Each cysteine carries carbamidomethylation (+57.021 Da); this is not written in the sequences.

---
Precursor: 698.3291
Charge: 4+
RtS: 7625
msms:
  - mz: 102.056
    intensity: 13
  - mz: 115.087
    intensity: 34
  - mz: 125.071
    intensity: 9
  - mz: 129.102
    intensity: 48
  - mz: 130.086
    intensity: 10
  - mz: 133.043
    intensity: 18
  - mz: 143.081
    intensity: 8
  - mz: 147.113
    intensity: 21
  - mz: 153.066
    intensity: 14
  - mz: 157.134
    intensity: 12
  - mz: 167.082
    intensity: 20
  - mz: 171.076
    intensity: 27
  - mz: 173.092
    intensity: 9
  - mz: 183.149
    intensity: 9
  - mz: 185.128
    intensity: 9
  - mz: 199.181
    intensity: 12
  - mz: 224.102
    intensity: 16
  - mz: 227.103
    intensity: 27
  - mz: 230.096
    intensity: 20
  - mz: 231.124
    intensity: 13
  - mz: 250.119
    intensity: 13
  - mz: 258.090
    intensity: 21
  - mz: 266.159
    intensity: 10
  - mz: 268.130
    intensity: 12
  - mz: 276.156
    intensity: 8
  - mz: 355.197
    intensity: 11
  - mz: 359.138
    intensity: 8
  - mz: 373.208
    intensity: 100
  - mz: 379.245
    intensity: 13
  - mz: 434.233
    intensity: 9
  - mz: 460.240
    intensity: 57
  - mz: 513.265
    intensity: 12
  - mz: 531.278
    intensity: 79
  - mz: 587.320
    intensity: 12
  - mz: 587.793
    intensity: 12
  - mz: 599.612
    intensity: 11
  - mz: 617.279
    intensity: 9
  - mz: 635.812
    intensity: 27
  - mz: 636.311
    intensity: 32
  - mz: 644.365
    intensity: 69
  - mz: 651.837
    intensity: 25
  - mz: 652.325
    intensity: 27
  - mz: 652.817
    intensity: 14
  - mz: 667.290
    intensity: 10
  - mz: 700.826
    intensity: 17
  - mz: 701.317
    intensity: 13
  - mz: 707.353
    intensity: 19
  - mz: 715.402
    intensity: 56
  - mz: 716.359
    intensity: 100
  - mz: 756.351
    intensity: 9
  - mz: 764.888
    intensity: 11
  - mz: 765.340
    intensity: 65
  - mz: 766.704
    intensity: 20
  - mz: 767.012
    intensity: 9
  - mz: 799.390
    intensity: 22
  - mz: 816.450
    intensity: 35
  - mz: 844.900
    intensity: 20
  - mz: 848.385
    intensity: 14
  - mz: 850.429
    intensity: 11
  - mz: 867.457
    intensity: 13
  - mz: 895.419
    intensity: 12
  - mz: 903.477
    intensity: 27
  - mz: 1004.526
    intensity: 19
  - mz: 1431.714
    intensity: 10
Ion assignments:
mz,ion
716.359,b12-98^2
373.208,y3
531.278,y5
644.365,y6
460.240,y4
715.402,y7
129.102,y1-18
816.450,y8
636.311,b10^2
903.477,y9
227.103,internal EP
651.837,b11-98^2
147.113,y1
258.090,internal PC
230.096,internal PC-28
844.900,b14-98^2
1004.526,y10
133.043,immonium C(cam)
700.826,b11^2
379.245,b3
102.056,immonium E
895.419,b15-98^2
513.265,y5-18
157.134,internal AI-28
587.320,b10-98^2
355.197,y3-18
764.888,b13-98^2
130.086,y1-17
1431.714,b12-98
266.159,b2
185.128,internal AI
173.092,internal TA
125.071,b2-17^2
359.138,internal PCT
276.156,y2
Interpretation: KHIKEEPLS[Phospho]EEEPCTSTAIASPEK
Confidence: very high
Mods: phosphorylation on S9 | Theoretical neutral mass: 2789.2831 Da | Precursor error: +1.5 ppm | Share of listed intensity explained: 66% | Bond coverage: 14 of 23 | Protein: Nucleolar protein 58 (NOP58, Q9Y2X3) | Organism: Homo sapiens | Neutral mass: 2789.287 Da

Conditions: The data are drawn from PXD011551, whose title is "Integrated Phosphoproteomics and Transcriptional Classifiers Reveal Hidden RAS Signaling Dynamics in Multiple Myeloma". Sample origin: Homo sapiens. The sample was digested using trypsin. MS2 spectra: HCD, acquired on Q Exactive Plus.